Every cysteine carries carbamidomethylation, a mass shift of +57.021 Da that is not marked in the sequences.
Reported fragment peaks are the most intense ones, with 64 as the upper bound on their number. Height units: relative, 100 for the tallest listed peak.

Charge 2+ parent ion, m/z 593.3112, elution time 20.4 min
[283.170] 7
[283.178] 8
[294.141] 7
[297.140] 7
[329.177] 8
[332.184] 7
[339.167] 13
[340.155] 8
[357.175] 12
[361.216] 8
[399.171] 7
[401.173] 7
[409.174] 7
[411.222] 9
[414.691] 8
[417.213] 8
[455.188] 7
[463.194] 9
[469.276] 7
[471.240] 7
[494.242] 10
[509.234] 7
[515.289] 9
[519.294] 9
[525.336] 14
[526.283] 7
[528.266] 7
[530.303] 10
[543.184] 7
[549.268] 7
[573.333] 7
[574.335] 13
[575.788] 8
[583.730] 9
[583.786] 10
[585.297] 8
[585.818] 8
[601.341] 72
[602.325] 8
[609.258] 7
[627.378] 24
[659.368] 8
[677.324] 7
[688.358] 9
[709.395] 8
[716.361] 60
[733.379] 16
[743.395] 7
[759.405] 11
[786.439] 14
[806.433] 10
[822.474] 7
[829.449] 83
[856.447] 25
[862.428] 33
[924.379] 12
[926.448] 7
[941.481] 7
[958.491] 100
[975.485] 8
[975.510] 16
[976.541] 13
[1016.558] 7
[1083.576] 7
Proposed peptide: NLEIDALNQR
Assignment confidence: very high
Modified residues: none
Monoisotopic mass: 1184.6149 Da
Error: -6.0 ppm
Matched intensity: 44%
Bonds covered: 6 of 9
Protein match: Pericentrin (PCNT, O95613)
Location: 1874-1883
Species: Homo sapiens
Neutral mass: 1184.608 Da
Assigned peaks:
[283.170] 7 unknown
[283.178] 8 unknown
[294.141] 7 unknown
[297.140] 7 unknown
[329.177] 8 a3+
[332.184] 7 unknown
[339.167] 13 b3-H2O+
[340.155] 8 b3-NH3+
[357.175] 12 b3+
[361.216] 8 unknown
[399.171] 7 unknown
[401.173] 7 unknown
[409.174] 7 unknown
[411.222] 9 unknown
[414.691] 8 unknown
[417.213] 8 y3+
[455.188] 7 unknown
[463.194] 9 unknown
[469.276] 7 unknown
[471.240] 7 y8-NH3++
[494.242] 10 unknown
[509.234] 7 unknown
[515.289] 9 unknown
[519.294] 9 unknown
[525.336] 14 unknown
[526.283] 7 unknown
[528.266] 7 unknown
[530.303] 10 y4+
[543.184] 7 unknown
[549.268] 7 unknown
[573.333] 7 unknown
[574.335] 13 unknown
[575.788] 8 unknown
[583.730] 9 unknown
[583.786] 10 unknown
[585.297] 8 b5+
[585.818] 8 unknown
[601.341] 72 y5+
[602.325] 8 unknown
[609.258] 7 unknown
[627.378] 24 unknown
[659.368] 8 unknown
[677.324] 7 unknown
[688.358] 9 unknown
[709.395] 8 unknown
[716.361] 60 y6+
[733.379] 16 unknown
[743.395] 7 unknown
[759.405] 11 unknown
[786.439] 14 unknown
[806.433] 10 unknown
[822.474] 7 unknown
[829.449] 83 y7+
[856.447] 25 unknown
[862.428] 33 unknown
[924.379] 12 unknown
[926.448] 7 unknown
[941.481] 7 y8-NH3+
[958.491] 100 y8+
[975.485] 8 unknown
[975.510] 16 unknown
[976.541] 13 unknown
[1016.558] 7 unknown
[1083.576] 7 unknown

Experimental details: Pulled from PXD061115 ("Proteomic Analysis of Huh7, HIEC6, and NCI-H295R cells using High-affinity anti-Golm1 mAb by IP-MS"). The material is from Homo sapiens. Experimental condition: strain: NCI-H295R; treatment: control IgG pull-down; extract: immunoprecipitation. Proteins were proteolysed with trypsin. The mass spectrometer used for acquisition was Bruker Daltonics timsTOF series.